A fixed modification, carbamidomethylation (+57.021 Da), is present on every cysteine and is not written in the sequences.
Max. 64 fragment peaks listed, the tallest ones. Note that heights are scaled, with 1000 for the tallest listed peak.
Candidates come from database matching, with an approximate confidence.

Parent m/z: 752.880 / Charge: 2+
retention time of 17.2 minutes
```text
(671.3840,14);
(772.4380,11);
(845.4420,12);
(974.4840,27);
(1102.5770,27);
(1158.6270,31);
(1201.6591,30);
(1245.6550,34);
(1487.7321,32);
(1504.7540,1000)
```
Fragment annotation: 845.4420: y7; 974.4840: y8 +E; 1102.5770: y9 +K; 1201.6591: y10 +V; 1504.7540: prec
First choice: SSEVKEDVIDEVR
Probability correct: 0.90
Next best: none
Monoisotopic mass: 1503.7417 Da | Intensity explained: 90% | Source protein: Ca2:Cation Antiporter (CaCA) Family (AM587_10002516, W2MDT9) | Stretches of unproven order: S1-E3, D7-R13

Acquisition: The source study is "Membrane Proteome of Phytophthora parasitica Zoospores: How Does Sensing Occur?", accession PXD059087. This one is from Phytophthora nicotianae. Cleavage enzyme: trypsin. The peptides were measured on timsTOF Pro.